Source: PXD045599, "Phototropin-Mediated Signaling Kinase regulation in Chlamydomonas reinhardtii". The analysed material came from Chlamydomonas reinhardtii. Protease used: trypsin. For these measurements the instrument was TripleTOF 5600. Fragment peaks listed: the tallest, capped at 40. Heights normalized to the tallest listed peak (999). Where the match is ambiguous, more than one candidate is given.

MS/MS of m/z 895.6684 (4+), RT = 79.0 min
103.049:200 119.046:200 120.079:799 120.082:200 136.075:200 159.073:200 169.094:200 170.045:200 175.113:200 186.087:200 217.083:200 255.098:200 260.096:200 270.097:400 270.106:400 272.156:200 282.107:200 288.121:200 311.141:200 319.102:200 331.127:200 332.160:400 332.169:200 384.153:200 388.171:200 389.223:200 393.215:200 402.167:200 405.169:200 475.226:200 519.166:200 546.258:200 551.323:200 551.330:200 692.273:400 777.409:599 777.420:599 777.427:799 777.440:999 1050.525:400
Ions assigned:
120.082: Imm-F
136.075: Imm-Y
217.083: b2
288.121: TGE internal
331.127: b3
332.160: PAY internal
389.223: y6++
551.330: y4
777.427: y6
1050.525: y9
Likeliest peptide: SENSTPAYLTGEFPGDYGWDTAGLSADPETFKR, 0.60